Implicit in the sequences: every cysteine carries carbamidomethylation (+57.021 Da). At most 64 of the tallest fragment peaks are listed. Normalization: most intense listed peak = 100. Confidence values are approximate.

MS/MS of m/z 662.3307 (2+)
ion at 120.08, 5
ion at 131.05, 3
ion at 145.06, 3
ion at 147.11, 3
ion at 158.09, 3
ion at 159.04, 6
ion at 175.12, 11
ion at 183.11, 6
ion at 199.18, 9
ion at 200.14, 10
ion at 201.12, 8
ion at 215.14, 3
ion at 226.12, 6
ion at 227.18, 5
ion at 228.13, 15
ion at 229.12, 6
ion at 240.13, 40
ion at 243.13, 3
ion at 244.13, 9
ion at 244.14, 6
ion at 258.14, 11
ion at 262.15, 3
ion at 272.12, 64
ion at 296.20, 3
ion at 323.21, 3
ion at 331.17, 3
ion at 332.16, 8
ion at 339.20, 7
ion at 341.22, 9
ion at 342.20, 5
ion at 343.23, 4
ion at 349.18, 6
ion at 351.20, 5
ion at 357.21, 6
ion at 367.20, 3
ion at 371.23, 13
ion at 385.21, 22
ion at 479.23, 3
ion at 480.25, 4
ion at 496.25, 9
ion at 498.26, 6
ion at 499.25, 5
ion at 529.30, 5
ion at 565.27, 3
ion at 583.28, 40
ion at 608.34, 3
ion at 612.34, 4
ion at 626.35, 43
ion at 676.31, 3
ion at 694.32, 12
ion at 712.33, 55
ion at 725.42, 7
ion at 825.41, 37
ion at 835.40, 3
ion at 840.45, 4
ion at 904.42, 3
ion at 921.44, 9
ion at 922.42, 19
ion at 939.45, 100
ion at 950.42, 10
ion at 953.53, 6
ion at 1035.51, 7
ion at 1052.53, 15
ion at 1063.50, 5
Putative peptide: (+43.01)-DLINIESFSSR
Confidence: 0.99
Also possible: none in contention
PTMs: carbamylation on the N-terminus; Formula: C56H90N16O21; Calculated mass: 1322.6466 Da; Share of listed intensity explained: 70%; Protein: Nucleolar protein 56 (NOP56, O00567); Protein positions: 260-270; Taxon: Homo sapiens; Measured neutral mass: 1322.647 Da; Stretches of unproven order: none
Fragment annotation:
  120.08 imm. F
  131.05 a1
  158.09 y1-NH3
  159.04 b1
  175.12 y1
  199.18 int. LI-CO
  200.14 int. IN-CO
  215.14 int. IE-CO
  227.18 int. LI
  228.13 int. IN
  243.13 int. IE
  244.13 a2
  244.14 y2-H2O
  262.15 y2
  272.12 b2
  331.17 y3-H2O
  332.16 y3-NH3
  341.22 int. LIN
  349.18 y3
  357.21 a3
  367.20 b3-H2O
  385.21 b3
  479.23 y4-NH3
  496.25 y4
  499.25 b4
  565.27 y5-H2O
  583.28 y5
  612.34 b5
  694.32 y6-H2O
  712.33 y6
  825.41 y7
  921.44 y8-H2O
  922.42 y8-NH3
  939.45 y8
  1035.51 y9-NH3
  1052.53 y9

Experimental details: The sample material stems from Homo sapiens. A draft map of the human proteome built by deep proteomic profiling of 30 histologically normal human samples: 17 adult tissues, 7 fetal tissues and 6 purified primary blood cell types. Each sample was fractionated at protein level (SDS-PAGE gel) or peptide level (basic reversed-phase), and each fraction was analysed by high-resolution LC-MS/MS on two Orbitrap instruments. Conditions of this sample: clinical group: histologically normal; time: adult; material: CD4+ T cells; extract: basic reversed-phase peptide fractionation; method: basic reversed-phase fractionation, LTQ Orbitrap Elite; fraction: 11. Fragmentation technique: HCD.